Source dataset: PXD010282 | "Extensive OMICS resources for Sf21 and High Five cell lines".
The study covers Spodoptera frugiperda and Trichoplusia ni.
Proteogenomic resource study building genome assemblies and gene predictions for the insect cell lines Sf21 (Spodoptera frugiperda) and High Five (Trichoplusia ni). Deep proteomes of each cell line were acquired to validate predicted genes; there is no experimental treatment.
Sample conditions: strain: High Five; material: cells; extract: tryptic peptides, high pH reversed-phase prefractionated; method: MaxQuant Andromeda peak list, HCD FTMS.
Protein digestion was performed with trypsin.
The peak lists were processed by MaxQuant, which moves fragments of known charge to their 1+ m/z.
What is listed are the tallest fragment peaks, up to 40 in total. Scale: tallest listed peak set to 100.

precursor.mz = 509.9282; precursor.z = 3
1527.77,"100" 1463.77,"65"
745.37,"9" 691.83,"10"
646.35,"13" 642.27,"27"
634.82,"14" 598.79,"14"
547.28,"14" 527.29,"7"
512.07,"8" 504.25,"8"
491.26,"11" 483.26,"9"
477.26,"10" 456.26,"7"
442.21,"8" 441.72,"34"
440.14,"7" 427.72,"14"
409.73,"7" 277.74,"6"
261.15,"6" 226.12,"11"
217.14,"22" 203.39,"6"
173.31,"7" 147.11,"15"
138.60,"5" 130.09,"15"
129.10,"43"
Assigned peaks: 147.11 is y1+ +K, 261.15 is y2+ +N, 547.28 is y5+ +TNA, 646.35 is y6+ +V, 427.72 is y8++ +AH, 456.26 is b4+, 527.29 is b5+ +A, 745.37 is b7+ +M[Oxidation]A, 441.72 is b8++ +H, 491.26 is b9++ +V, 598.79 is b11++ +TN, 129.10 is y1-H2O+, 130.09 is y1-NH3+, 504.25 is prec-NH3+++, 1527.77 is prec+
Shortlist:
1) RIADAM[Oxidation]AHVTNANK (very strong, 99%)
Intensity explained: 58%; Bonds covered: 9 of 13; Source protein: N-alpha-acetyltransferase 40 (LOC113498728, A0A7E5W2C7); Taxon: Trichoplusia ni; Measured neutral mass: 1526.763 Da; Residues whose order the peaks leave open: R1-D4, T10-N11